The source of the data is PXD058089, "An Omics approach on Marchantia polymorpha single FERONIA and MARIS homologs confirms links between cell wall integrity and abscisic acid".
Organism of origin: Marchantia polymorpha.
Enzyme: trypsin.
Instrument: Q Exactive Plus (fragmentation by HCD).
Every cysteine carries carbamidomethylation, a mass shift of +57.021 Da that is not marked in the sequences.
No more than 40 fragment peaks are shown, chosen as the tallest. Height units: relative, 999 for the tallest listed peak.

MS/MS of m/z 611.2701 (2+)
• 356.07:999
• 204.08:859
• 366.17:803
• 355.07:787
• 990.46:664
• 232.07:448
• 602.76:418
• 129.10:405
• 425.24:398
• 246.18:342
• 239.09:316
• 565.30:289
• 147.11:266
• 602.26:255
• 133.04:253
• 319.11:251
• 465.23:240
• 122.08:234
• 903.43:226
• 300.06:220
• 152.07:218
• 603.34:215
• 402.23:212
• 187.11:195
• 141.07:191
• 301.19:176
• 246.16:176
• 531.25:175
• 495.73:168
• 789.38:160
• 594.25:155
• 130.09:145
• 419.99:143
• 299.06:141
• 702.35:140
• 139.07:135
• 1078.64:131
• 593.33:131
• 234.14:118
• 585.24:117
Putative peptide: CASNSHYTGPK
Match probability: 99%
Chemical formula: C50H76N16O18S | Error: +1.0 ppm | Bonds covered: 9 of 10
Peak labels: 129.10 (y1-H2O) | 130.09 (y1-NH3) | 133.04 (a1) | 147.11 (y1) | 204.08 (a2) | 232.07 (b2) | 301.19 (y3) | 319.11 (b3) | 402.23 (y4) | 495.73 (y9++) | 531.25 (y10++) | 565.30 (y5) | 602.26 (parent-H2O++) | 602.76 (parent-NH3++) | 702.35 (y6) | 789.38 (y7) | 903.43 (y8) | 990.46 (y9)